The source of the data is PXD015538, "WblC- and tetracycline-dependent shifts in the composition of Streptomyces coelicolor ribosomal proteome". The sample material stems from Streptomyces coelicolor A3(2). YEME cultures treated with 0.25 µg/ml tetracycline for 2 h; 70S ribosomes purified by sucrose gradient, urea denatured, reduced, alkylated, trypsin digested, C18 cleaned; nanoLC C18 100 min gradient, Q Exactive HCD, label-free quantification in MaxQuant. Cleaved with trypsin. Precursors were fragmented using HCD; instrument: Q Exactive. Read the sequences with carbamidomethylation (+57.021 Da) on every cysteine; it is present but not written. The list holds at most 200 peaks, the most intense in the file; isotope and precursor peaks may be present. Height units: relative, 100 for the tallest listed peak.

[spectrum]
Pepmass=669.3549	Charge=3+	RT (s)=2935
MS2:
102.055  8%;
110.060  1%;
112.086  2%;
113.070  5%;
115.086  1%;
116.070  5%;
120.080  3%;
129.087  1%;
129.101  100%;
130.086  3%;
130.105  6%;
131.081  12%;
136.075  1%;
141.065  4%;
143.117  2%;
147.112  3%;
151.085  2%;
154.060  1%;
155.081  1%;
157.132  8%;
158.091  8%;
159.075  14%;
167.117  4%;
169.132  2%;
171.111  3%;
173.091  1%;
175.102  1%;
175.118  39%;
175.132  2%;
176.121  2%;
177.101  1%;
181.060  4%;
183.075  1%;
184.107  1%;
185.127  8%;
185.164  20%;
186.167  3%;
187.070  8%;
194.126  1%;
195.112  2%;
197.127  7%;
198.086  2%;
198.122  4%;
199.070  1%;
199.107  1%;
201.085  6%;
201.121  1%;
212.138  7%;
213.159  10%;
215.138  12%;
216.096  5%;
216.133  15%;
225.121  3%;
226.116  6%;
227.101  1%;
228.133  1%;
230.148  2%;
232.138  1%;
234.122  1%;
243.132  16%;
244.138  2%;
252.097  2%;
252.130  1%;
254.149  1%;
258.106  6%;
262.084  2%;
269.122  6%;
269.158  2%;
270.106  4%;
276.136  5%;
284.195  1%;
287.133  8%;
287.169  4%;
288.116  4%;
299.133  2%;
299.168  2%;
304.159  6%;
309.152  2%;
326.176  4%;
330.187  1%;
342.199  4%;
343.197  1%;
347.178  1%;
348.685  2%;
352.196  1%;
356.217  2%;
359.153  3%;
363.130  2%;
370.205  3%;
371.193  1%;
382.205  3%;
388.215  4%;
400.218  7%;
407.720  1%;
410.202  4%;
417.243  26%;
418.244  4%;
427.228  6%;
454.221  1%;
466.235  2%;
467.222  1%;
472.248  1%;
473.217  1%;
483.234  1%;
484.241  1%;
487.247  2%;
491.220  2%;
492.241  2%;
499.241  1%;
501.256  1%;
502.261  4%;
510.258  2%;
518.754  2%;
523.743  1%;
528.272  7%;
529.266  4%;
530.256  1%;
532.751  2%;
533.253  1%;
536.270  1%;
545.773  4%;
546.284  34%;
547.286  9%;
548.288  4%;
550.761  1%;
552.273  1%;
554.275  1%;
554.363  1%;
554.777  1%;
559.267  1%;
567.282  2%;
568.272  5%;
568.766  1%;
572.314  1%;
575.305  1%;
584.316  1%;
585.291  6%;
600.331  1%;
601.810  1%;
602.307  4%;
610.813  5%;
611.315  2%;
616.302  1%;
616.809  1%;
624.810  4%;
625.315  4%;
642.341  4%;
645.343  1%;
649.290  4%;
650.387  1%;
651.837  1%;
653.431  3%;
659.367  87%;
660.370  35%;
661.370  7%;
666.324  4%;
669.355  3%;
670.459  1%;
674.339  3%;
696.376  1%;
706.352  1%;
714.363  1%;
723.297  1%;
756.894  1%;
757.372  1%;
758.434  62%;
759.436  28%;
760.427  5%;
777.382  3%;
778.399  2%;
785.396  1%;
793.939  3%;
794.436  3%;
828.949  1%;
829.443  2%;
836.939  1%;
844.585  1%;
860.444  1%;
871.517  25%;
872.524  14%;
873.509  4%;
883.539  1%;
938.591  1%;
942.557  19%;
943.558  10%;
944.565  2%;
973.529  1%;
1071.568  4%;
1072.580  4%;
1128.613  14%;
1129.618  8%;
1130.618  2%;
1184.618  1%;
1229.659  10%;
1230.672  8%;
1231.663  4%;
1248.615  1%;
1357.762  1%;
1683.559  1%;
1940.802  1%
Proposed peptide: ASKTNM[Oxidation]KTGEALVIELER
Certainty: very high, 99%
Modified residues: oxidation on M6; Elemental formula: C84H148N24O30S; Monoisotopic mass: 2005.0514 Da; Intensity explained: 70%; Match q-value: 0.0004; Precursor neutral mass: 2005.043 Da
Fragment matches:
175.118,y1
304.159,y2
417.243,y3
546.284,y4
659.367,y5
330.187,y5²⁺
758.434,y6
871.517,y7
942.557,y8
1128.613,y10
1229.659,y11
1357.762,y12
860.444,y15²⁺
159.075,b2
287.169,b3
388.215,b4
502.261,b5
649.290,b6
777.382,b7
532.751,b10²⁺
568.272,b11²⁺
1248.615,b12
624.810,b12²⁺
674.339,b13²⁺
158.091,y1-NH3
287.133,y2-NH3
400.218,y3-NH3
528.272,y4-H2O
642.341,y5-NH3
141.065,b2-H2O
269.158,b3-H2O
370.205,b4-H2O
371.193,b4-NH3
585.291,b6-CH4SO
523.743,b10-H2O²⁺
559.267,b11-H2O²⁺
1184.618,b12-CH4SO
616.302,b12-NH3²⁺
131.081,a2
669.355,precursor³⁺
157.132,int(AL-CO)
173.091,int(EA-CO)
183.075,int(EA-H2O)
185.127,int(AL)
185.164,int(LV-CO)
187.070,int(GE)
198.086,int(TN-H2O)
198.122,int(SK-H2O)
201.085,int(EA)
212.138,int(KT-H2O)
213.159,int(LV)
215.138,int(IE-CO)
216.096,int(TN)
216.133,int(SK)
225.121,int(IE-H2O)
230.148,int(KT)
243.132,int(IE)
258.106,int(GEA)
262.084,int(NM[Oxidation])
270.106,int(TGE-H2O)
276.136,int(M[Oxidation]K)
284.195,int(ALV)
288.116,int(TGE)
342.199,int(VIE)
356.217,int(IEL)
359.153,int(TGEA)
363.130,int(TNM[Oxidation])
491.220,int(KTNM[Oxidation])
102.055,immonium E
112.086,immonium R-NH3
176.121,y1 M+1
186.167,int(LV-CO) M+1
244.138,int(IE) M+1
418.244,y3 M+1
533.253,b10²⁺ M+1
547.286,y4 M+1
548.288,y4 M+2
616.809,b12-NH3²⁺ M+1
625.315,b12²⁺ M+1
660.370,y5 M+1
661.370,y5 M+2
759.436,y6 M+1
872.524,y7 M+1
943.558,y8 M+1
944.565,y8 M+2
1129.618,y10 M+1
1130.618,y10 M+2
1230.672,y11 M+1